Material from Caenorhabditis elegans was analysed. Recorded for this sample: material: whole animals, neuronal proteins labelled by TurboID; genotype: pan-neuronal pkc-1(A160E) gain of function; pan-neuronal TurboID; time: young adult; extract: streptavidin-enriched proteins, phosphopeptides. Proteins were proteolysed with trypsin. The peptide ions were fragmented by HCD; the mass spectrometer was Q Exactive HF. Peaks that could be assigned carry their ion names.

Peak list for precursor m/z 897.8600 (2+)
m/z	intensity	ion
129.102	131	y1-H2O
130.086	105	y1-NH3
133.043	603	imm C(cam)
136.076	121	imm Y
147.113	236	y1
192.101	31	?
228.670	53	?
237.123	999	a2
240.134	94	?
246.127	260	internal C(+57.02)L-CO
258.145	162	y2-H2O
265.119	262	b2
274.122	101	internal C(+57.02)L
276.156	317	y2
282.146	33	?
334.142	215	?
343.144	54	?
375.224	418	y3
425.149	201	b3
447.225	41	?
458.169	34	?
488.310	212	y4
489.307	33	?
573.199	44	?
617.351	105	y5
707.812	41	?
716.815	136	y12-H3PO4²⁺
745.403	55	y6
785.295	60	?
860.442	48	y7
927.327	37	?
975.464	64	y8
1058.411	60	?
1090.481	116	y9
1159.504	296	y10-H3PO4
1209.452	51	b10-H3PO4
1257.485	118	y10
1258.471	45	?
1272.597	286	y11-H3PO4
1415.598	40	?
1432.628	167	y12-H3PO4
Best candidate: TYC(+57.02)LS(+79.97)DDDQEIVEK (confidence 0.99)
Modified residues: carbamidomethylation on C3 and phosphorylation on S5
Formula: C71H112N17O33PS
Mass error: -0.7 ppm
Intensity explained: 86%
Backbone bonds with an ion: 12 of 13
Taxon: Caenorhabditis elegans
Measured neutral mass: 1793.705 Da
Order taken from the database: T1-Y2